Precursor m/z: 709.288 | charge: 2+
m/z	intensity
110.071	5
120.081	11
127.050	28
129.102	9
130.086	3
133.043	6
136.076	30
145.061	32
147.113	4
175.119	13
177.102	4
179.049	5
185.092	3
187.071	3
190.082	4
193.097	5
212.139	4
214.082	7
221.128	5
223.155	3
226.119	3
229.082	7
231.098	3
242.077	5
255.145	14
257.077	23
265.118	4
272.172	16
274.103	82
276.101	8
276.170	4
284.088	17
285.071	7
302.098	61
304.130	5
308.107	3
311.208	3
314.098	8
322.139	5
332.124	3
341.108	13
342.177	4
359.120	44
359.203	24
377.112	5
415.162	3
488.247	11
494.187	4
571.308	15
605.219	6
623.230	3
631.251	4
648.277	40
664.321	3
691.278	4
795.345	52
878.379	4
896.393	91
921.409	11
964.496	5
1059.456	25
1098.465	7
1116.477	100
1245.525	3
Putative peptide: [Carbamidomethyl]-DEGYTFC[Carbamidomethyl]ESPR (confidence 55%); alternatively D[Carbamidomethyl]EGYTFC[Carbamidomethyl]ESPR (confidence 25%); alternatively DE[Carbamidomethyl]GYTFC[Carbamidomethyl]ESPR (confidence 5%)
Same sequence; the site is what is uncertain.
Precursor neutral mass: 1416.561 Da
Fragment matches, taking the likeliest candidate: 120.081 -> Imm-F | 133.043 -> Imm-C(cam) | 136.076 -> Imm-Y | 145.061 -> a1 | 175.119 -> y1 | 185.092 -> int(SP) | 187.071 -> int(EG) | 255.145 -> y2-NH3 | 265.118 -> int(YT) | 272.172 -> y2 | 274.103 -> a2 | 284.088 -> b2-H2O | 302.098 -> b2 | 304.130 -> int(GYT-H2O) | 308.107 -> int(FC[Carbamidomethyl]) | 322.139 -> int(GYT) | 341.108 -> b3-H2O | 342.177 -> y3-NH3 | 359.120 -> b3 | 359.203 -> y3 | 377.112 -> int(C[Carbamidomethyl]ES) | 488.247 -> y4 | 605.219 -> b5-H2O | 623.230 -> b5 | 631.251 -> y5-NH3 | 648.277 -> y5 | 795.345 -> y6 | 878.379 -> y7-H2O | 896.393 -> y7 | 1059.456 -> y8 | 1098.465 -> y9-H2O | 1116.477 -> y9 | 1245.525 -> y10

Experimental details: In terms of species, the sample is from Homo sapiens. Conditions of this sample: material: sputum. Digestion protease: trypsin. Note that the instrument was Q Exactive HF.